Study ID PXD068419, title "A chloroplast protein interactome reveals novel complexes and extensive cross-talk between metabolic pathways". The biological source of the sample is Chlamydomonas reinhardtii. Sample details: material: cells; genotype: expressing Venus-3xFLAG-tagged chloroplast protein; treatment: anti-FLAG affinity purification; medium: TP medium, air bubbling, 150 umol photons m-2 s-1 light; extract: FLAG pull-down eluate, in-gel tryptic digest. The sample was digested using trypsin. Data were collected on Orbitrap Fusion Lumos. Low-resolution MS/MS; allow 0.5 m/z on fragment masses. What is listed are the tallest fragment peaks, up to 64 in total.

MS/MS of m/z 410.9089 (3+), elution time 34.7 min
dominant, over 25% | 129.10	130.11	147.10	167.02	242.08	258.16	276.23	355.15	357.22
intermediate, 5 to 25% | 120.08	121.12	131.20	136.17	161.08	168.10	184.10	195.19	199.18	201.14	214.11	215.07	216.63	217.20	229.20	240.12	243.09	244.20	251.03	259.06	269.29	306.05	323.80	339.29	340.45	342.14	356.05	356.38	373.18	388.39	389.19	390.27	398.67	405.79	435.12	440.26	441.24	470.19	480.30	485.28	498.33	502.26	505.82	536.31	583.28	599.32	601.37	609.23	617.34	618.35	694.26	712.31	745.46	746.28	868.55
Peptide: QMIIKDILEK [firm, 99%]
Calculated mass: 1229.7053 Da; Precursor error: -0.4 ppm; Explained intensity: 39%; Backbone bonds with an ion: 6 of 9; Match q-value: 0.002; Precursor neutral mass: 1229.705 Da
Assigned peaks: y1-H2O+ 129.10; y1+ 147.10; y3++ 195.19; b2-H2O+ 242.08; y2-H2O+ 258.16; y2+ 276.23; b3-H2O+ 355.15; b3-H2O+ iso1 356.05; b3+ or y6++ 373.18; y3+ 389.19; y4-NH3+ 485.28; y4+ 502.26; y5-H2O+ 599.32; y5+ 617.34; y6+ 745.46